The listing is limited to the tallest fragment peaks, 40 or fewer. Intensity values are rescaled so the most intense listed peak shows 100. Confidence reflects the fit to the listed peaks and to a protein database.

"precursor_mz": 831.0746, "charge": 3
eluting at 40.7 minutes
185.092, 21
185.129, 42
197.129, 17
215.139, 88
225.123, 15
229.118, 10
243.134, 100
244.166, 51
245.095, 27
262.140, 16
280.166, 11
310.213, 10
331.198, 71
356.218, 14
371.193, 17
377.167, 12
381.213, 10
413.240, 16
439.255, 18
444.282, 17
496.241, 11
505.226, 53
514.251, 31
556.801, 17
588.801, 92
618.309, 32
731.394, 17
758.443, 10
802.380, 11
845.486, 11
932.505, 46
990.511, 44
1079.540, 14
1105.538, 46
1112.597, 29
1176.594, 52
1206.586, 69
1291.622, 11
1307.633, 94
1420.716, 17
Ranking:
1) AIIDAGC[+57.0215]TPSLTDPM[+15.9949]SSNTVISPK [0.99]
Formula: C104H175N27O39S2
Cleavages seen: 11 of 23
Taxon: Acetivibrio thermocellus
Precursor neutral mass: 2490.202 Da
Order not shown by the fragments: A1-I2, I3-D4, A5-T8, P9-T12, N18-V20, P23-K24
Peak identities:
185.092, 21 [?]
185.129, 42 [b2]
197.129, 17 [?]
215.139, 88 [?]
225.123, 15 [?]
229.118, 10 [?]
243.134, 100 [?]
244.166, 51 [y2]
245.095, 27 [?]
262.140, 16 [?]
280.166, 11 [?]
310.213, 10 [?]
331.198, 71 [y3]
356.218, 14 [?]
371.193, 17 [?]
377.167, 12 [?]
381.213, 10 [?]
413.240, 16 [b4]
439.255, 18 [?]
444.282, 17 [y4]
496.241, 11 [?]
505.226, 53 [?]
514.251, 31 [PSLTD internal]
556.801, 17 [y11-CH4SO²⁺]
588.801, 92 [y11²⁺]
618.309, 32 [?]
731.394, 17 [?]
758.443, 10 [y7]
802.380, 11 [b8]
845.486, 11 [?]
932.505, 46 [y9]
990.511, 44 [?]
1079.540, 14 [y10]
1105.538, 46 [?]
1112.597, 29 [y11-CH4SO]
1176.594, 52 [y11]
1206.586, 69 [?]
1291.622, 11 [y12]
1307.633, 94 [?]
1420.716, 17 [?]

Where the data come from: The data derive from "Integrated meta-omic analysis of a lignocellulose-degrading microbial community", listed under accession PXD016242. Sample conditions: organism: SEM1b microbial consortium (Ruminiclostridium thermocellum, Coprothermobacter proteolyticus, Methanothermobacter thermautotrophicus and others); material: cells from culture; medium: spruce cellulose medium; time: 23 h. Protease: trypsin. The instrument was Q Exactive, and the fragmentation method was HCD.